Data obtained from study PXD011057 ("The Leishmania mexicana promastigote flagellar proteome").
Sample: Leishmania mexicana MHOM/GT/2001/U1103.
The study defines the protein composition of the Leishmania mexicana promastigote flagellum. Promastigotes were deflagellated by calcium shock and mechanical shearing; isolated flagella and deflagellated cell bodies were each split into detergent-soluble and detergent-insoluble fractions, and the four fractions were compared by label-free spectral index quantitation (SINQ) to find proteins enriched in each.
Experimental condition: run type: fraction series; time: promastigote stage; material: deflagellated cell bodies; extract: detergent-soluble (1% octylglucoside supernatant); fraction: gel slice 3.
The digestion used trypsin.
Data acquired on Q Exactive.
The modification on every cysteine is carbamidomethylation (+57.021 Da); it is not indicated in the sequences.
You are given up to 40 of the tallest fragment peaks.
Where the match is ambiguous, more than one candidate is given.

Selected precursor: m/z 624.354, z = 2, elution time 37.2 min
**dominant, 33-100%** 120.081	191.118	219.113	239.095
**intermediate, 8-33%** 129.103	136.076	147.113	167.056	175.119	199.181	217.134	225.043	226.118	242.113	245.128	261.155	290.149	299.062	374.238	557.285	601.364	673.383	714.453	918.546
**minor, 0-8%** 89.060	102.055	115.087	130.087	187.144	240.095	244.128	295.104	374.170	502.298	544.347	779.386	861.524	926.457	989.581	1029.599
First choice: AFAATLEAVLNK
Conf.: secure
Formula: C57H94N14O17
Monoisotopic mass: 1246.6921 Da
Intensity explained: 55%
Precursor neutral mass: 1246.693 Da
Residues whose order the peaks leave open: A1-F2, A4-L6, A8-V9
Peak identities: 147.113 = y1+ +K | 261.155 = y2+ +N | 374.238 = y3+ +L | 544.347 = y5+ +AV | 673.383 = y6+ +E | 1029.599 = y10+ | 219.113 = b2+ +AF | 290.149 = b3+ +A | 129.103 = y1-H2O+ | 130.087 = y1-NH3+ | 244.128 = y2-NH3+ | 191.118 = a2+ | 102.055 = imm(E) | 120.081 = imm(F)